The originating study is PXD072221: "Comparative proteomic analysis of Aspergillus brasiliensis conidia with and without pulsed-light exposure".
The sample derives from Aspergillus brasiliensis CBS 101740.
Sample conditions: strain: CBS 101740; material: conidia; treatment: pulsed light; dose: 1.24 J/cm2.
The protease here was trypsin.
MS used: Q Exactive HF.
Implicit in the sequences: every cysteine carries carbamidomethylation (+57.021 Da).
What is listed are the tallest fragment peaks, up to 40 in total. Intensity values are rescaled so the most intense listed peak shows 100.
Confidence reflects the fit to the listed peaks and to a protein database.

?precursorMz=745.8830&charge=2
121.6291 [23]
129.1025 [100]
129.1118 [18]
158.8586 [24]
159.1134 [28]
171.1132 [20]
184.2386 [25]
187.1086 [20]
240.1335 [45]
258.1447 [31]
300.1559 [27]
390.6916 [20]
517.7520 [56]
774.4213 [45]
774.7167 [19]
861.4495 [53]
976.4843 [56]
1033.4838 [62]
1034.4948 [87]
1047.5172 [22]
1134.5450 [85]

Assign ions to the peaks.
y7 (774.42), y8 (861.45), y9 (976.48), y10 (1047.52), y11 (1134.55), b2 (171.11), b3 (258.14), b3-H2O (240.13), int SV-CO (159.11), int SV (187.11), imm R (129.11)

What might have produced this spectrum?
VASVSADSPGFLANR
Confidence: very strong

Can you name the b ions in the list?
b2 and b3.

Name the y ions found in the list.
y7, y8, y9, y10 and y11.